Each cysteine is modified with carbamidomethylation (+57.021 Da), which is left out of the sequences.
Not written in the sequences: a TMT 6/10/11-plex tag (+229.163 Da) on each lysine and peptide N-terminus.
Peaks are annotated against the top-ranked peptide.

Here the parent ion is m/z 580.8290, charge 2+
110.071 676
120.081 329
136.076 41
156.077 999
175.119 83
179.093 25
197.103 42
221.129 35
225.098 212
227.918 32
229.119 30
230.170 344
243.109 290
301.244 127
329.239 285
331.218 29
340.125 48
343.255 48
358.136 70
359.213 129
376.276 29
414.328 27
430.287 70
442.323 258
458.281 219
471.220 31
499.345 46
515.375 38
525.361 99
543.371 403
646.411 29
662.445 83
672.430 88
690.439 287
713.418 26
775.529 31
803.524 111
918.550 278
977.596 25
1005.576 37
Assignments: 110.07 [imm H] | 120.08 [imm F] | 156.08 [y1] | 225.10 [y2-H2O] | 229.12 [int(LD)] | 230.17 [cleaved tag] | 243.11 [y2] | 301.24 [a1] | 329.24 [b1] | 340.13 [y3-H2O] | 358.14 [y3] | 414.33 [a2] | 442.32 [b2] | 471.22 [y4] | 515.38 [a3] | 525.36 [b3-H2O] | 543.37 [b3] | 662.45 [a4] | 672.43 [b4-H2O] | 690.44 [b4] | 775.53 [a5] | 803.52 [b5] | 918.55 [b6] | 1005.58 [b7]
Sequence: VLTFLDSH
P(correct): 0.95
Modified residues: only the fixed ones
Chemical formula: C51[13C]4H86N11[15N]O15
Monoisotopic mass: 1159.6440 Da
Error: -0.5 ppm
Share of listed intensity explained: 85%
Bond coverage: 7 of 7
Specificity: one end was not made by the enzyme
Residues the ladder does not order: none

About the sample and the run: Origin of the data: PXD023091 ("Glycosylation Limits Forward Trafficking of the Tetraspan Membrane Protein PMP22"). The sample was prepared from Homo sapiens. Experimental condition: strain: HEK293; material: cell lysate; treatment: anti-myc co-immunoprecipitation (PMP22 bait); extract: anti-myc immunoprecipitate; method: TMT 6-plex, MudPIT LC-MS/MS. The protease here was trypsin. Dissociation method: HCD.